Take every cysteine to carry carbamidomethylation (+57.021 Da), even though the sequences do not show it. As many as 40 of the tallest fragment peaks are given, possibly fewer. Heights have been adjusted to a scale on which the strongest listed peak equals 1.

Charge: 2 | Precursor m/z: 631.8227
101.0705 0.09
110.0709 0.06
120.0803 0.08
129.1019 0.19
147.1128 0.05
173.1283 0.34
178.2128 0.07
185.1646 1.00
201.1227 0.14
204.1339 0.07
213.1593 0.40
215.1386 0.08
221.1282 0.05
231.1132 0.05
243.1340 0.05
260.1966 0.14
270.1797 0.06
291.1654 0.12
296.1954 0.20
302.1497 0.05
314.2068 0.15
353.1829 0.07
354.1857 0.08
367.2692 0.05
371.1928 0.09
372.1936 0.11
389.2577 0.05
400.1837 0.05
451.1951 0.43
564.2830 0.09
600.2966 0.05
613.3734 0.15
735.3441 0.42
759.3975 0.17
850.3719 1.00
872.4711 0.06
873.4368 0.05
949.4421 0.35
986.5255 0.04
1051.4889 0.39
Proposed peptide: VITVDGNICSGK
Probability correct: 0.99
Competing matches: n/a
Modifications: only the fixed ones | Monoisotopic mass: 1261.6336 Da | Error: -2.2 ppm | Backbone bonds with an ion: 9 of 11 | Order not shown by the fragments: V1-I2, G6-N7
Identified fragments:
a2 185.1646
y8 850.3719
y4 451.1951
y7 735.3441
b2 213.1593
y9 949.4421
internal TV-CO 173.1283
b3-H2O 296.1954
y1-H2O 129.1019
b3 314.2068
internal TV 201.1227
y3 291.1654
y5 564.2830
internal IT 215.1386
y2 204.1339
internal DGNI 400.1837
y1 147.1128

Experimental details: Digest: trypsin. Instrument for these spectra: Orbitrap Fusion Lumos.